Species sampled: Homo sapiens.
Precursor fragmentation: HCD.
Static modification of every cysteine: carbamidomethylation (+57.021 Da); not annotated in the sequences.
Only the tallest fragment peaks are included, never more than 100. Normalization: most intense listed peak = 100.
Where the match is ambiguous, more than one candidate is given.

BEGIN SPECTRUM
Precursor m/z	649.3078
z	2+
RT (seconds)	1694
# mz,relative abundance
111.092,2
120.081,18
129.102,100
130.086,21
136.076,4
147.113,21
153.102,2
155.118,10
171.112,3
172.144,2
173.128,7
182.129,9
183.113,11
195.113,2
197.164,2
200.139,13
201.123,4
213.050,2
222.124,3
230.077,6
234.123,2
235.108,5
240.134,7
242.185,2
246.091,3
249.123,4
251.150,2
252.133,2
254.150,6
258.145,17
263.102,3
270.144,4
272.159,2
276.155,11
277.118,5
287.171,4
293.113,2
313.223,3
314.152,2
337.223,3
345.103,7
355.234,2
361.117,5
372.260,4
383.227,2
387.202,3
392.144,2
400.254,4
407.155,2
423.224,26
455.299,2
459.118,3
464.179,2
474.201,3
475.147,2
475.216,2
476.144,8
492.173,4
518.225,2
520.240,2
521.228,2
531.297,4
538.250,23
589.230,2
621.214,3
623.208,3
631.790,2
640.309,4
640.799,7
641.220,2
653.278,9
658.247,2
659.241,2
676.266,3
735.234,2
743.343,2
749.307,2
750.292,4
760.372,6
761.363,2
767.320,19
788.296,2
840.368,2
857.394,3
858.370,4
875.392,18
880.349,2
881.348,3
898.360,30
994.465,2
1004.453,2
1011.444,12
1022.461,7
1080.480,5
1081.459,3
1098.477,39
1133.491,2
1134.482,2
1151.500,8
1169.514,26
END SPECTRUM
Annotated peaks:
m/z 120.081: F immonium
m/z 129.102: y1-H2O
m/z 130.086: y1-NH3
m/z 147.113: y1
m/z 172.144: a2
m/z 173.128: SL-CO internal
m/z 182.129: b2-H2O
m/z 183.113: b2-NH3
m/z 200.139: b2
m/z 201.123: SL internal
m/z 230.077: ND internal
m/z 235.108: DF-CO internal
m/z 246.091: MN internal
m/z 249.123: FE-CO internal
m/z 254.150: ASL-H2O internal
m/z 258.145: y2-H2O
m/z 263.102: DF internal
m/z 270.144: b3-NH3
m/z 272.159: ASL internal
m/z 276.155: y2
m/z 277.118: FE internal
m/z 287.171: b3
m/z 345.103: NDD internal
m/z 361.117: MND internal
m/z 372.260: a4
m/z 383.227: b4-NH3
m/z 392.144: DFE internal
m/z 400.254: b4
m/z 423.224: y3
m/z 474.201: LMND internal
m/z 476.144: MNDD internal
m/z 492.173: NDDF internal
m/z 520.240: y4-H2O
m/z 521.228: y4-NH3
m/z 531.297: b5
m/z 538.250: y4
m/z 640.309: precursor-H2O 2+
m/z 640.799: precursor-NH3 2+
m/z 653.278: y5
m/z 743.343: b7-NH3
m/z 749.307: y6-H2O
m/z 750.292: y6-NH3
m/z 760.372: b7
m/z 767.320: y6
m/z 858.370: b8-NH3
m/z 875.392: b8
m/z 880.349: y7-H2O
m/z 898.360: y7
m/z 994.465: a9
m/z 1004.453: b9-H2O
m/z 1011.444: y8
m/z 1022.461: b9
m/z 1081.459: y9-NH3
m/z 1098.477: y9
m/z 1133.491: b10-H2O
m/z 1134.482: b10-NH3
m/z 1151.500: b10
m/z 1169.514: y10
First choice: KASLMNDDFEK, 99%
Chemical formula: C55H88N14O20S | Theoretical neutral mass: 1296.6020 Da | Precursor error: -0.7 ppm | Explained intensity: 84% | Cleavages seen: 10 of 10 | From protein: Protein kinase C and casein kinase substrate in neurons protein 2 (PACSIN2, Q9UNF0) | Taxon: Homo sapiens | Residues whose order the peaks leave open: none